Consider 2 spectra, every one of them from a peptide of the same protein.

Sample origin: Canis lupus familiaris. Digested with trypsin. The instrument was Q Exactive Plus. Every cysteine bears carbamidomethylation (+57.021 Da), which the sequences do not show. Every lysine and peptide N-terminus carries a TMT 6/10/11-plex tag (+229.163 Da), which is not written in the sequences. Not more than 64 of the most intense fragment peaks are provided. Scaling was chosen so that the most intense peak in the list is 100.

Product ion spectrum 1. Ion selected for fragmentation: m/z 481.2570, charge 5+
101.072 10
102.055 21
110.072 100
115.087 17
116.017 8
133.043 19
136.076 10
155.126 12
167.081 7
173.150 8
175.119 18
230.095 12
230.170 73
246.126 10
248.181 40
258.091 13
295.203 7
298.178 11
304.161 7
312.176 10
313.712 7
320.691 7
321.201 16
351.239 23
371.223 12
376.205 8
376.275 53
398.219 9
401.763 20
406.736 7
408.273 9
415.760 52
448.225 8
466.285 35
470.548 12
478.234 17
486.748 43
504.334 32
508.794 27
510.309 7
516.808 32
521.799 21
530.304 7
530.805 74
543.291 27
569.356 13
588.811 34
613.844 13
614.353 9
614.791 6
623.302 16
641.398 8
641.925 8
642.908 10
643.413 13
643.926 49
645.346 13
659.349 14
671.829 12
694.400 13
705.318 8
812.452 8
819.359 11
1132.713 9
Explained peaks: {"376.28": "y1 +K", "504.33": "y2 +Q", "641.40": "y3 +H", "321.20": "y3(2+)", "812.45": "y5 +GN", "406.74": "y5(2+)", "486.75": "y6(2+) +C", "543.29": "y7(2+) +I", "623.30": "y8(2+) +C", "671.83": "y9(2+) +P", "448.23": "y9(3+)", "351.24": "b2(2+) +KN", "415.76": "b3(2+) +E", "530.81": "b5(2+) +ET", "659.35": "b7(2+) +PC", "398.22": "y5-NH3(2+)", "478.23": "y6-NH3(2+)", "614.79": "y8-NH3(2+)", "521.80": "b5-H2O(2+)", "230.10": "int PC-CO", "258.09": "int PC", "101.07": "Imm-Q", "102.06": "Imm-E", "110.07": "Imm-H", "133.04": "Imm-C(cam)", "230.17": "intact tag"}
Rank 1: KNEETPCICGNHQK
ID confidence: 98%

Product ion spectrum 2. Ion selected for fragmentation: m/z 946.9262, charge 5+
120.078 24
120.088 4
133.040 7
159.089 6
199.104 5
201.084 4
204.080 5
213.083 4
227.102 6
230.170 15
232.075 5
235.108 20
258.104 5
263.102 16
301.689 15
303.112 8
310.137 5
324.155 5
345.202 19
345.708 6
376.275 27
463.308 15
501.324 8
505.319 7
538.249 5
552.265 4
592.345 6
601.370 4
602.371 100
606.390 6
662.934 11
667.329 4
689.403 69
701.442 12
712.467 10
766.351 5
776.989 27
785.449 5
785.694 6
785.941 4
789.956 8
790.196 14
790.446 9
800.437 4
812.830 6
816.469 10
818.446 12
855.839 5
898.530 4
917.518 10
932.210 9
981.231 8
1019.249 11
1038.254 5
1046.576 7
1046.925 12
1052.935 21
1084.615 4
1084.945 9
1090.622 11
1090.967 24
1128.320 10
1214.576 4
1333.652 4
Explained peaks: {"376.28": "y1 +K", "505.32": "y2 +E", "602.37": "y3 +P", "301.69": "y3(2+)", "701.44": "y4 +V", "816.47": "y5 +D", "917.52": "y6 +T", "345.20": "b1 +D", "501.32": "b5(2+)", "606.39": "b7(2+) +PL", "662.93": "b8(2+) +L", "712.47": "b9(2+) +V", "776.99": "b10(2+) +E", "898.53": "b18(3+)", "932.21": "b19(3+) +T", "981.23": "b20(3+) +F", "1019.25": "b21(3+) +N", "1052.94": "b22(3+) +T", "1090.62": "b23(3+) +L", "1128.32": "b24(3+) +L", "204.08": "int CA-CO", "227.10": "int EP", "232.08": "int CA", "303.11": "int CAA", "120.08": "Imm-F", "230.17": "intact tag"}
Rank 1: DTVVKPLLVEPEGIEKEETFNTLLCAAETDVPEK
ID confidence: 99%

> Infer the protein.
Pregnancy zone protein-like (LOC611458, A0A8P0NTM6).

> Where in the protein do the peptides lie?
KNEETPCICGNHQK (844-857), DTVVKPLLVEPEGIEKEETFNTLLCAAETDVPEK (900-933).

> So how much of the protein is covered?
covered=48; length=1478 residues; coverage=3%